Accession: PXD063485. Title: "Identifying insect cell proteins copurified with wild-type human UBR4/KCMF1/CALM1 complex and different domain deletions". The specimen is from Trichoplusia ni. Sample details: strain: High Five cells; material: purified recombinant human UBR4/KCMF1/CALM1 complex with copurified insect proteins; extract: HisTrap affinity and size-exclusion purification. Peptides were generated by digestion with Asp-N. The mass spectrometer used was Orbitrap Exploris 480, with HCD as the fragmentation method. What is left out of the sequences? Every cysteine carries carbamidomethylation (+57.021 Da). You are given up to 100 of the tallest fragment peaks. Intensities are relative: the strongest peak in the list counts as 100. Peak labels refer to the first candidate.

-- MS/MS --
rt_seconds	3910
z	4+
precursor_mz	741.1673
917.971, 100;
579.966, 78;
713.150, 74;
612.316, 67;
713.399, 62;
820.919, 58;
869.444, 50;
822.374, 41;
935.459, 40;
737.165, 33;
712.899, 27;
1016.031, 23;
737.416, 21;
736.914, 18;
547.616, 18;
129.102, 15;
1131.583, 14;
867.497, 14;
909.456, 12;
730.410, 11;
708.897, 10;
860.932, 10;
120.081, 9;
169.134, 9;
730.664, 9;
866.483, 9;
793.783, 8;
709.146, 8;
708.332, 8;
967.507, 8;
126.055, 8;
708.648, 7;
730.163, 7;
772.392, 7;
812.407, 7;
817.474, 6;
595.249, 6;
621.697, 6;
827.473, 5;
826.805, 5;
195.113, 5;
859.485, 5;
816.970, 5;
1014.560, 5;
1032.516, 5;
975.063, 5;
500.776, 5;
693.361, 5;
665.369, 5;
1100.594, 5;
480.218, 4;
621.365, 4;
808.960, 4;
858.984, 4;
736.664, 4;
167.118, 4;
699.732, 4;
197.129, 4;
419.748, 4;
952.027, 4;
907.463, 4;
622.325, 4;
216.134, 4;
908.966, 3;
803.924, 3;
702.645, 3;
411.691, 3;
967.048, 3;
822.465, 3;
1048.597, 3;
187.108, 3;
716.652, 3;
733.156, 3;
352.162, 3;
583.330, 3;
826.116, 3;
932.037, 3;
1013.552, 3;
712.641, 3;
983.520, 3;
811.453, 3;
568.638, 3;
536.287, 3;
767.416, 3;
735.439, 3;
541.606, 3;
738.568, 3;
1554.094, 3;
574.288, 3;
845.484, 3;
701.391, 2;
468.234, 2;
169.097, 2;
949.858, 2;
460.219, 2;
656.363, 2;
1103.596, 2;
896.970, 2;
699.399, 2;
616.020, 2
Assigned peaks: y_12(2+) at 735.439, y_13(2+) +Y at 816.970, y_14(2+) +T at 867.497, y_15(3+) +K at 621.365, y_16(2+) +S at 975.063, y_17(2+) +F at 1048.597, y_17(3+) at 699.399, y_20(3+) +PSV at 793.783, y_21(3+) +V at 826.805, b_5 at 583.330, b_7 +PS at 767.416, b_8 +V at 866.483, b_9 +F at 1013.552, b_10 +S at 1100.594, b_12(2+) +KT at 665.369, b_18(3+) at 701.391, y_14-NH3(2+) at 858.984, b_12-H2O(2+) at 656.363, p-H2O(4+) at 736.664, p-NH3(4+) at 736.914, immonium F at 120.081, y_15(3+) M+1 at 621.697, y_17(3+) M+1 at 699.732, p-NH3(4+) M+1 at 737.165, p-NH3(4+) M+2 at 737.416, y_13(2+) M+1 at 817.474, y_14-NH3(2+) M+1 at 859.485
Sequence: VNNRVPSVFSKTYVTPRRPFEKARL
Confidence: 0.90
PTMs: none
Molecular formula: C134H217N41O35
Error: -2.0 ppm
Matched intensity: 17%
Cleavages seen: 10 of 24
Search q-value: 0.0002
From protein: Small ribosomal subunit protein uS4 (LOC113502023, A0A7E5WFJ6)
Residues: 2-26
Taxon: Trichoplusia ni
Observed mass: 2960.640 Da
Residues the ladder does not order: V1-R4, P6-S7, V14-R18, P19-L25